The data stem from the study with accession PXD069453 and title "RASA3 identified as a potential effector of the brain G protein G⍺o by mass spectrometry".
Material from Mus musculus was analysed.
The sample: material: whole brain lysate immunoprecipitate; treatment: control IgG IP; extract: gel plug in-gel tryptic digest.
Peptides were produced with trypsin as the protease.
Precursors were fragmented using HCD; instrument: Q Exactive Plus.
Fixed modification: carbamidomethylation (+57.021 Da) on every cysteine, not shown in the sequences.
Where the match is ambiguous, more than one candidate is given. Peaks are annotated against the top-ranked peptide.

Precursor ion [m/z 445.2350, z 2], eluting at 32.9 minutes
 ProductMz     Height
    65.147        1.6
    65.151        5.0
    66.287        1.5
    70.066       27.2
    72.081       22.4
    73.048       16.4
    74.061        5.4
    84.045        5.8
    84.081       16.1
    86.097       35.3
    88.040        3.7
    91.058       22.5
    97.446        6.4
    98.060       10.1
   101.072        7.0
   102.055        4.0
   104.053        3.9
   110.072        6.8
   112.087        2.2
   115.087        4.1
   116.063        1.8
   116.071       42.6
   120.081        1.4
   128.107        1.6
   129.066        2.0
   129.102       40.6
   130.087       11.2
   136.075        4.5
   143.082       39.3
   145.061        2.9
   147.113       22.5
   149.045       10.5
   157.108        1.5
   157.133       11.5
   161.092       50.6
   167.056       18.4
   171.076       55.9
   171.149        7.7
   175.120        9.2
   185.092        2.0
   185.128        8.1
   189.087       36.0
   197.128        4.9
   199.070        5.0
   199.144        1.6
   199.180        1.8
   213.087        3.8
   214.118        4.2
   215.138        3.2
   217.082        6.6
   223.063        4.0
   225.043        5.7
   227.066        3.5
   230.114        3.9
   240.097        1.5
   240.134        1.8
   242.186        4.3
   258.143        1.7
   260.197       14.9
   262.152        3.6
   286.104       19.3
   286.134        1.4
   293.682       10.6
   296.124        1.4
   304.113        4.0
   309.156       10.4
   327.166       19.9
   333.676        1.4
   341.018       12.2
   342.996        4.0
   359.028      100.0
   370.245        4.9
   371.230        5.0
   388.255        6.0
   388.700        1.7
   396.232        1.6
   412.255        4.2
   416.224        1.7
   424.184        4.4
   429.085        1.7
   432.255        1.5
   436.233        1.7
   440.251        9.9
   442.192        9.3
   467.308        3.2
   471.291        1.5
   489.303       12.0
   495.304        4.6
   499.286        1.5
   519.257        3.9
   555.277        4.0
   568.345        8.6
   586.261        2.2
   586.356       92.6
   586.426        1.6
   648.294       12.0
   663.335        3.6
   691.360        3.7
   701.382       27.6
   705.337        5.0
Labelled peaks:
mz,ion
70.066,imm. P
74.061,imm. T
84.045,imm. Q-NH3
84.081,imm. K-NH3
86.097,imm. L/I
88.040,imm. D
101.072,imm. Q
129.102,y1-H2O
130.087,y1-NH3
147.113,y1
161.092,a2
171.076,b2-H2O
185.092,int. DP-CO
189.087,b2
199.070,int. TD-H2O
213.087,int. DP
217.082,int. TD
230.114,int. TQ
242.186,y2-H2O
260.197,y2
286.104,b3-H2O
293.682,y5^2
304.113,b3
309.156,int. PTQ-H2O
327.166,int. PTQ
370.245,y3-H2O
371.230,y3-NH3
388.255,y3
436.233,parent-H2O^2
440.251,int. PTQI
442.192,int. DPTQ
471.291,y4-H2O
489.303,y4
568.345,y5-H2O
586.356,y5
701.382,y6
Likeliest peptide: STDPTQIK
Confidence: high, 99%
Also possible: -
Calculated monoisotopic mass: 888.4553 Da
Matched intensity: 55%
Bonds covered: 6 of 7
Protein: AP-3 complex subunit beta-2 (Ap3b2, Q9JME5)
Protein positions: 384-391
Species: Mus musculus